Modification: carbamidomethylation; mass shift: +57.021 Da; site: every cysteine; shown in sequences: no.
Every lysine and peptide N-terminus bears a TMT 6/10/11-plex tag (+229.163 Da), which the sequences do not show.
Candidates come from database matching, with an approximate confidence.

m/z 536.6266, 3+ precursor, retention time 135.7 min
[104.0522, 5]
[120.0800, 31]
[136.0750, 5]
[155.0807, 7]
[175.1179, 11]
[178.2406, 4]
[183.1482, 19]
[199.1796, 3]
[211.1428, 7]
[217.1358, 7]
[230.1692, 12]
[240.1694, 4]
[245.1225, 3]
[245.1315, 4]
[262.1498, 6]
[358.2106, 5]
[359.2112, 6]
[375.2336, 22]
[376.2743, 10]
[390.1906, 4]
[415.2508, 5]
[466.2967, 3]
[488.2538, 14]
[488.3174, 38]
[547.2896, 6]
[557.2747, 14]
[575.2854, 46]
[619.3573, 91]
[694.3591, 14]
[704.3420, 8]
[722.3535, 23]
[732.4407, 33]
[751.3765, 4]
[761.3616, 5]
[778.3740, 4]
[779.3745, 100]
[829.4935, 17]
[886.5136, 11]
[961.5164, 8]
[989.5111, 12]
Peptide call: EESFGPIMIISR
Estimated confidence: 99%
Could also be: n/a
Mods: only the fixed ones | Formula: C69[13C]4H119N16[15N]O21S | Theoretical neutral mass: 1606.8592 Da | Error: -0.7 ppm | Bonds covered: 11 of 11 | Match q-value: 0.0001 | Taxon: Felis catus | Observed mass: 1606.858 Da | Residues whose order the peaks leave open: none
What each peak is:
mz,ion
104.0522,M immonium
120.0800,F immonium
155.0807,int. GP
175.1179,y1
183.1482,int. PI-CO
211.1428,int. PI
217.1358,int. IM-CO
230.1692,tag ion
245.1225,y2-NH3
245.1315,int. IM
262.1498,y2
358.2106,y3-NH3
359.2112,b1
375.2336,y3
415.2508,y7^2
488.2538,b2
488.3174,y4
547.2896,a3
557.2747,b3-H2O
575.2854,b3
619.3573,y5
694.3591,a4
704.3420,b4-H2O
722.3535,b4
732.4407,y6
751.3765,a5
761.3616,b5-H2O
779.3745,b5
829.4935,y7
886.5136,y8
961.5164,a7
989.5111,b7

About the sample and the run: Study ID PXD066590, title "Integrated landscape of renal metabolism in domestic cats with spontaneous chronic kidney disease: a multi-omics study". Organism: Felis catus. Recorded for this sample: material: kidney cortex. Peptides were generated by digestion with trypsin. Instrument used: Orbitrap Fusion Lumos.